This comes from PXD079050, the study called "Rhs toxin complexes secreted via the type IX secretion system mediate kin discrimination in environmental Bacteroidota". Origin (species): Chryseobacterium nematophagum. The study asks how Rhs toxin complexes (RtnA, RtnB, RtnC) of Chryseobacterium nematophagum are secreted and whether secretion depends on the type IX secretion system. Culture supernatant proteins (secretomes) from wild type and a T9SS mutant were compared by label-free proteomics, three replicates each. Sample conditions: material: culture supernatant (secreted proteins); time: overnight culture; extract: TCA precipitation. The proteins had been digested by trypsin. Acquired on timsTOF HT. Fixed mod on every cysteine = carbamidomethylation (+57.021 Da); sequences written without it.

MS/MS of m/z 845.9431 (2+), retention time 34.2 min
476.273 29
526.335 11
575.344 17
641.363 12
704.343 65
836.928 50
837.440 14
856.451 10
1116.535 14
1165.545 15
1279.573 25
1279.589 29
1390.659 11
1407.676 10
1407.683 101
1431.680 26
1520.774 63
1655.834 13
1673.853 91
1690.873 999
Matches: {"GLIKNDNTMEVTDLK": "near certain, 99%"}
Mods: none
Chemical formula: C71H123N19O26S
Calculated monoisotopic mass: 1689.8607 Da
Precursor mass error: +6.4 ppm
Intensity explained: 85%
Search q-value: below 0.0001
Ion assignments:
  1690.873 p
  704.343 y12 2+
  1520.774 y13
  836.928 p-H2O 2+
  476.273 y4
  1279.589 y11
  1431.680 b13
  575.344 y5
  1165.545 y10
  1116.535 b10
  641.363 b6
  526.335 b5
  1390.659 y12-NH3
  1407.676 y12
  856.451 b8